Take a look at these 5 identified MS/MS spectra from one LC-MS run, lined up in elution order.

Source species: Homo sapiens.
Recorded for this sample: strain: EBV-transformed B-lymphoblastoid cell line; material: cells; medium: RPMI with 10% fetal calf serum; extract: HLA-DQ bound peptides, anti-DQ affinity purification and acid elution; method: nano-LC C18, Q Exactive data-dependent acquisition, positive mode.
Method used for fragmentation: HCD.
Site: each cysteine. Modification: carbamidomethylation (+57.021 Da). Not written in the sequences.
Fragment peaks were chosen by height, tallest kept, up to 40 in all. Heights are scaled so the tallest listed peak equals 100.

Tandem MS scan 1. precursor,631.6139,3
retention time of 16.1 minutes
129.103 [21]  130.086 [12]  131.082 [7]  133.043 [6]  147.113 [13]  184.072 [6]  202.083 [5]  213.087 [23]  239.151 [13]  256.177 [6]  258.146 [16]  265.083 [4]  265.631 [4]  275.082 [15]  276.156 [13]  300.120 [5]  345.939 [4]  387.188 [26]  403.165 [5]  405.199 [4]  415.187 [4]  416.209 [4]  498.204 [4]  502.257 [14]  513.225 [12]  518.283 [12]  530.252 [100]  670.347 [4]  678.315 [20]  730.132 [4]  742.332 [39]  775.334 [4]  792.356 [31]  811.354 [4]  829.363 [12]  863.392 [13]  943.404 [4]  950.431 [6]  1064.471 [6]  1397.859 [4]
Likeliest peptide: VRCNPDSNSANCLEEK (prob. 99%)
Modified residues: only the fixed ones
Chemical formula: C73H121N25O30S2
Marked peaks: 129.103 y1-H2O, 130.086 y1-NH3, 133.043 C(cam) immonium, 147.113 y1, 184.072 internal-SN-H2O, 202.083 internal-SN, 213.087 internal-PD, 239.151 b2-NH3, 256.177 b2, 258.146 y2-H2O, 265.631 b4++, 275.082 internal-CN, 276.156 y2, 300.120 internal-PDS, 387.188 y3-H2O, 403.165 internal-CLE, 405.199 y3, 415.187 b7++, 416.209 b3, 502.257 a4, 513.225 b4-NH3, 518.283 y4, 530.252 b4, 678.315 y5, 742.332 b6, 775.334 y6-NH3, 792.356 y6, 811.354 b7-H2O, 829.363 b7, 863.392 y7, 943.404 b8, 950.431 y8, 1064.471 y9

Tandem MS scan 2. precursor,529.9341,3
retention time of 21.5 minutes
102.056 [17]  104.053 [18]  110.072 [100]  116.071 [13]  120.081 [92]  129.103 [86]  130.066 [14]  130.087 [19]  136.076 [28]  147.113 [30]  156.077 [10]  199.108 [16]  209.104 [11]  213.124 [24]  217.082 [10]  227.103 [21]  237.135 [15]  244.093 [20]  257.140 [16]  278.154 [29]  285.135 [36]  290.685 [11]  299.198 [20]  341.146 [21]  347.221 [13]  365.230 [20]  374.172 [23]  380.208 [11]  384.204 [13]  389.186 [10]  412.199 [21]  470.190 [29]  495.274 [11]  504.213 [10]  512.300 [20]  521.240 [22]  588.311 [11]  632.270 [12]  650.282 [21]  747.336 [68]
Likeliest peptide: KVHFLTDPENEMK (prob. 99%)
Modified residues: none
Chemical formula: C70H110N18O22S
Marked peaks: 102.056 E immonium, 104.053 M immonium, 110.072 H immonium, 120.081 F immonium, 129.103 y1-H2O, 130.087 y1-NH3, 147.113 y1, 199.108 internal-PE-CO, 217.082 internal-TD, 227.103 internal-PE, 237.135 internal-VH, 244.093 internal-EN, 257.140 internal-HF-CO, 278.154 y2, 285.135 internal-HF, 341.146 internal-PEN, 347.221 b3-H2O, 365.230 b3, 374.172 y6++, 384.204 internal-VHF, 389.186 y3-H2O, 470.190 internal-PENE, 495.274 b4-NH3, 504.213 y4-NH3, 512.300 b4, 521.240 y4, 632.270 y5-H2O, 650.282 y5, 747.336 y6

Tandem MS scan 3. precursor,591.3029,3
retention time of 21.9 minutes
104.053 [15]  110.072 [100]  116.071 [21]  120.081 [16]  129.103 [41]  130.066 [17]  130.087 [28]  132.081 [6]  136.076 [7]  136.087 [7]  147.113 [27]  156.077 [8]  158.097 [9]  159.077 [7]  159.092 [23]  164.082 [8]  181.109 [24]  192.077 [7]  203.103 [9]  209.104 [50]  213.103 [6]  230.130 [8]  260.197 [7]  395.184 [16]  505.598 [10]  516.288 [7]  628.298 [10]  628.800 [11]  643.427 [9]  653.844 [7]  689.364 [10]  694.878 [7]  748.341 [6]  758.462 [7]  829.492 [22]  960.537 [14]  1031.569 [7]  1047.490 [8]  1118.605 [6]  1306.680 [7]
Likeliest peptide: WAHASTSAMADRINIK (prob. 99%)
Modified residues: none
Chemical formula: C76H122N24O23S
Marked peaks: 104.053 M immonium, 110.072 H immonium, 129.103 y1-H2O, 130.087 y1-NH3, 147.113 y1, 159.077 internal-AS, 159.092 W immonium, 181.109 internal-AH-CO, 209.104 internal-AH, 230.130 a2, 260.197 y2, 395.184 b3, 505.598 y14+++, 516.288 y9++, 643.427 y5, 653.844 y12++, 689.364 y13++, 748.341 b14-NH3++, 758.462 y6, 829.492 y7, 960.537 y8, 1031.569 y9, 1118.605 y10, 1306.680 y12

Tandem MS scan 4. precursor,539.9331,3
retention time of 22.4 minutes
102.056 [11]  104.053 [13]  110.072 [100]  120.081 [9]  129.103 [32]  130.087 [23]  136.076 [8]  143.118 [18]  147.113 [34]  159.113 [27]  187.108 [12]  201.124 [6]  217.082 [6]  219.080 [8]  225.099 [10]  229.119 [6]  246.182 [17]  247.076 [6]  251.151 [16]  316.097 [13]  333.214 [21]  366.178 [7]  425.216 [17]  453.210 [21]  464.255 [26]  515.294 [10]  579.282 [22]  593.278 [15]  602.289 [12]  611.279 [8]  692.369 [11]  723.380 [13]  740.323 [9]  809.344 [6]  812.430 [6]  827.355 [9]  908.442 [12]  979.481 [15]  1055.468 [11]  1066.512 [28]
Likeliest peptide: VSDLHSASEIDMSVK (prob. 99%)
Modified residues: none
Chemical formula: C67H112N18O26S
Marked peaks: 102.056 E immonium, 104.053 M immonium, 110.072 H immonium, 129.103 y1-H2O, 130.087 y1-NH3, 147.113 y1, 159.113 a2, 187.108 b2, 201.124 internal-DL-CO, 217.082 internal-SE, 219.080 internal-MS, 225.099 internal-HS, 229.119 internal-DL, 246.182 y2, 247.076 internal-DM, 251.151 internal-LH, 333.214 y3, 366.178 internal-DLH, 453.210 internal-SDLH, 464.255 y4, 579.282 y5, 593.278 y11-H2O++, 602.289 y11++, 692.369 y6, 908.442 y8, 979.481 y9, 1066.512 y10

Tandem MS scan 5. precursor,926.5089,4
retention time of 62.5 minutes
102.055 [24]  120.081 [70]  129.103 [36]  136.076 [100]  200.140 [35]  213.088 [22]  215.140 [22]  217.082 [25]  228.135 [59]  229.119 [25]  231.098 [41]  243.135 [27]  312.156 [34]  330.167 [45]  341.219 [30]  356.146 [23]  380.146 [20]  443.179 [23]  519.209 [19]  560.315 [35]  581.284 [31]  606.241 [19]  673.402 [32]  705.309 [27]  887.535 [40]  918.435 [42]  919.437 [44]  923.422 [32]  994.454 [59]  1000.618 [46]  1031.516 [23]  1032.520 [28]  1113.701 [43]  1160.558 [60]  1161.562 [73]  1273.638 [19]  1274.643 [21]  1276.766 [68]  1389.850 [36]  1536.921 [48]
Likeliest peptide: SPEEYVFAALNLYTDIINIFLYILTIIGRAKE (prob. 90%)
Modified residues: none
Chemical formula: C176H272N38O49
Marked peaks: 102.055 E immonium, 120.081 F immonium, 136.076 Y immonium, 200.140 internal-AK, 215.140 internal-LT, 217.082 internal-TD, 228.135 internal-LN, 229.119 internal-DI, 330.167 y3-NH3, 341.219 internal-LNL, 356.146 internal-PEE, 380.146 internal-YTD, 443.179 b4, 519.209 internal-PEEY, 560.315 y5, 606.241 b5, 673.402 y6, 705.309 b6, 887.535 y8, 923.422 b8, 994.454 b9, 1000.618 y9, 1113.701 y10, 1276.766 y11, 1389.850 y12, 1536.921 y13